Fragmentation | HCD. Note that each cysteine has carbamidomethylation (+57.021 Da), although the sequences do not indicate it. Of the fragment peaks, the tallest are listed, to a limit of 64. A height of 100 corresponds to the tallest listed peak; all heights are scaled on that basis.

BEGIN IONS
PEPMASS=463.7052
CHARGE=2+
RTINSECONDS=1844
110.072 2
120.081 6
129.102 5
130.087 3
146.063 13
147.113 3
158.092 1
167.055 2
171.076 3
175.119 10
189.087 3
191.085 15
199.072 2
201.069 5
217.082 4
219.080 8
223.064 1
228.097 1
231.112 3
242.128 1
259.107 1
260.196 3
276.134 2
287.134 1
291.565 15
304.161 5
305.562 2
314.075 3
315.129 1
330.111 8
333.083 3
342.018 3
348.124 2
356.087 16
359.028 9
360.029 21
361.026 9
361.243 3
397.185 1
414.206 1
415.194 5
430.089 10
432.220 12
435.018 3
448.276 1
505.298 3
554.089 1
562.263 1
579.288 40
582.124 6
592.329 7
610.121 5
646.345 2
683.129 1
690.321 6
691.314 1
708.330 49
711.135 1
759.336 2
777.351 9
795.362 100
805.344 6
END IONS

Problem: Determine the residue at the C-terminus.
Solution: It is arginine (R).

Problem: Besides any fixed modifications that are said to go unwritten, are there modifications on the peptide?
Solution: No, none to report.

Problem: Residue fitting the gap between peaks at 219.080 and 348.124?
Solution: Spacing 129.044 -> glutamate (E), residue mass 129.043.

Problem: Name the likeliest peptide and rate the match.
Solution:
- MSEFQER (firm, 99%)

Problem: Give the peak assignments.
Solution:
mz,ion
175.119,y1
304.161,y2
432.220,y3
579.288,y4
708.330,y5
795.362,y6
219.080,b2
348.124,b3
158.092,y1-NH3
287.134,y2-NH3
414.206,y3-H2O
415.194,y3-NH3
562.263,y4-NH3
690.321,y5-H2O
777.351,y6-H2O
201.069,b2-H2O
330.111,b3-H2O
191.085,a2
189.087,SE-CO internal
199.072,SE-H2O internal
217.082,SE internal
276.134,FQ internal
120.081,imm F

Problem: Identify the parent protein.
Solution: Mitochondrial disaggregase (CLPB, Q9H078), residues 411 to 417.

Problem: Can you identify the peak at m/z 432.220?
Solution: m/z 432.220 is due to y3, that is, the last 3 residues (QER), charge 1+.